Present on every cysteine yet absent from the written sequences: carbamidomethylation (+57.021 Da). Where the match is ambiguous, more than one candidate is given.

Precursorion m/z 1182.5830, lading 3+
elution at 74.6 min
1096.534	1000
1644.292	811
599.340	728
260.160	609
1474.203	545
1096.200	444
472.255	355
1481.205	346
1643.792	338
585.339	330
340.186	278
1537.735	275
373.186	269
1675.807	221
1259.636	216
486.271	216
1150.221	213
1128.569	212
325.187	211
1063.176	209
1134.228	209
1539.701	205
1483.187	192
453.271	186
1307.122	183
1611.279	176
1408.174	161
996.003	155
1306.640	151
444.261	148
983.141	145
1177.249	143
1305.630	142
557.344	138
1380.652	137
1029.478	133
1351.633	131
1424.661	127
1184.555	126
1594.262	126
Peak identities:
y2 260.160
y5 599.340
y10 1029.478
y26^2 1481.205
y27^2 1537.735
y28^2 1611.279
b3 325.187
b4 472.255
b5 585.339
b26^2 1474.203
b29^2 1643.792
y14-NH3 1539.701
b25-NH3^2 1408.174
a4 444.261
a5 557.344
PLE internal 340.186
PQF internal 373.186
PLEI internal 453.271
PQFI internal 486.271
b29^2 13C 1644.292
Call: VPQFITTFAQYDRPLPDQHVYGSGNDPLEIQ - possible

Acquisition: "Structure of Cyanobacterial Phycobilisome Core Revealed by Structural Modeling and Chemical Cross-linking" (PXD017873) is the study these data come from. The sample material stems from Synechocystis sp. PCC 6803 substr. GT-S. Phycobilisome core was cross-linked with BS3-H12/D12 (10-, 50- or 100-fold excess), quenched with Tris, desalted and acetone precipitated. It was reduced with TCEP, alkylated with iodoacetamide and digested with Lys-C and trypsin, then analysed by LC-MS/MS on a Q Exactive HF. Sample details: treatment: BS3 chemical cross-linking. Proteins were digested with trypsin. Instrument used: Q Exactive HF.